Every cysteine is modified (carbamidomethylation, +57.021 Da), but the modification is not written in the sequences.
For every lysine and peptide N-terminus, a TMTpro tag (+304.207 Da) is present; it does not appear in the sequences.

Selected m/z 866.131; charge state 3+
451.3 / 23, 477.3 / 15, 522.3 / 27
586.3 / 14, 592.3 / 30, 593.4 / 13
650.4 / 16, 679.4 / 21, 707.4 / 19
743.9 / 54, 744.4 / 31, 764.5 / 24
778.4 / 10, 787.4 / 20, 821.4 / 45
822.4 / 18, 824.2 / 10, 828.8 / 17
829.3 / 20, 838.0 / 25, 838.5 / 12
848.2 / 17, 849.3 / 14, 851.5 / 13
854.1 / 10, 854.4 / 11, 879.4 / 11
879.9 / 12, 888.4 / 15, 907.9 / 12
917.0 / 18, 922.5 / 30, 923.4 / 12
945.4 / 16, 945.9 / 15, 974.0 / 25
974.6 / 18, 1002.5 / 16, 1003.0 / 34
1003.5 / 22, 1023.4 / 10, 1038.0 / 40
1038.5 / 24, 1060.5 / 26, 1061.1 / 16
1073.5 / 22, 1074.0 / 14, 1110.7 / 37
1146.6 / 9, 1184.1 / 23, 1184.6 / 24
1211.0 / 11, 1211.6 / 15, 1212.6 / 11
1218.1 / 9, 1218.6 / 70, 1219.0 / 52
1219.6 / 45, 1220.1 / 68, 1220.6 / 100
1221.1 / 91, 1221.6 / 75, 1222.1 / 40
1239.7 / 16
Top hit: GDDKFWESTTGGGGAAK 0.99
Formula: C96[13C]21H181N23[15N]6O36
Theoretical neutral mass: 2595.3751 Da
Explained intensity: 38%
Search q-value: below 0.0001
Protein: Putative lipoprotein (KY5_5303, A0A291QF37)
Position in protein: 106-122
Organism: Streptomyces formicae
Observed mass: 2595.371 Da
Residues the ladder does not order: G1-D2, K4-W6, S8-T9
Annotation: [(451.3, "y1"), (522.3, "y2"), (593.4, "y3"), (650.4, "y4"), (707.4, "y5"), (764.5, "y6"), (821.4, "y7"), (922.5, "y8"), (1110.7, "y10"), (1239.7, "y11"), (1003.5, "y14++"), (1060.5, "y15++"), (477.3, "b2"), (592.3, "b3"), (679.4, "b6++"), (743.9, "b7++"), (838.0, "b9++"), (888.4, "b10++"), (917.0, "b11++"), (945.4, "b12++"), (974.0, "b13++"), (1002.5, "b14++"), (1038.0, "b15++"), (1073.5, "b16++"), (822.4, "y7 iso1"), (923.4, "y8 iso1")]

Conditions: In terms of species, the sample is from Streptomyces formicae. Sample details: material: whole-cell biomass; medium: SFM agar; time: 5 days growth. Digestion of the proteins employed trypsin. Fragmentation was carried out by CID, with Orbitrap Eclipse as the instrument. MS2 resolution: low (0.5 m/z tolerance).